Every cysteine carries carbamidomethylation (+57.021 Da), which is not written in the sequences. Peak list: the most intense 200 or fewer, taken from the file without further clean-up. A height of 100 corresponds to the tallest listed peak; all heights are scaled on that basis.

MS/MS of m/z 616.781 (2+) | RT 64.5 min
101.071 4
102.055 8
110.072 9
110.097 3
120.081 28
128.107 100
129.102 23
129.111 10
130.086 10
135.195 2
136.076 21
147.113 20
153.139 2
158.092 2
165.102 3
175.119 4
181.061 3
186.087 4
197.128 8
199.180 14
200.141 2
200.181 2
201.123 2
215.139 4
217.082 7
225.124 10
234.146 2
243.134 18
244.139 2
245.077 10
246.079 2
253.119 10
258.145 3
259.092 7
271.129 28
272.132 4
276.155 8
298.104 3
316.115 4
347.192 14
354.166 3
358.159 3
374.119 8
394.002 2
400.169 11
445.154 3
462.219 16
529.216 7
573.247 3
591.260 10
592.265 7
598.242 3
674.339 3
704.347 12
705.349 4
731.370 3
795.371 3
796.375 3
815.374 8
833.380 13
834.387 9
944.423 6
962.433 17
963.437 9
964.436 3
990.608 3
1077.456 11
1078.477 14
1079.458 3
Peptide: (ac)-LDEELEDAEK (fairly confident)
Formula: C51H81N11O24
Bonds covered: 9 of 9
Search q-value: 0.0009
Stretches of unproven order: none
Fragment annotation:
y1	147.113
y2	276.155
y3	347.192
y4	462.219
y5	591.260
y6	704.347
y7	833.380
y8	962.433
y9	1077.456
b2	271.129
b3	400.169
b4	529.216
y1-H2O	129.102
y1-NH3	130.086
y2-H2O	258.145
y5-H2O	573.247
y7-H2O	815.374
y8-H2O	944.423
b2-H2O	253.119
a1	128.107
a2	243.134
int(DE-CO)	217.082
int(DE)	245.077
int(EE)	259.092
int(EDA-H2O)	298.104
int(EDA)	316.115
int(LED)	358.159
int(DEE)	374.119
int(EDAE)	445.154
E immonium	102.055
a1 iso1	129.111
a2 iso1	244.139
int(DE) iso1	246.079
b2 iso1	272.132
y5 iso1	592.265
y6 iso1	705.349
y7 iso1	834.387
y8 iso1	963.437
y8 iso2	964.436

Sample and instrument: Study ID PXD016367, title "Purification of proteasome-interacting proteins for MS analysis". The material is from Homo sapiens. Sample conditions: strain: HCT116; material: cells; genotype: PSMD6-EGFP-3xFLAG knock-in (homozygous); treatment: formaldehyde cross-linking 0.2%; extract: anti-FLAG pull-down, FLAG peptide elution. Digest: trypsin. Measured on Q Exactive (HCD).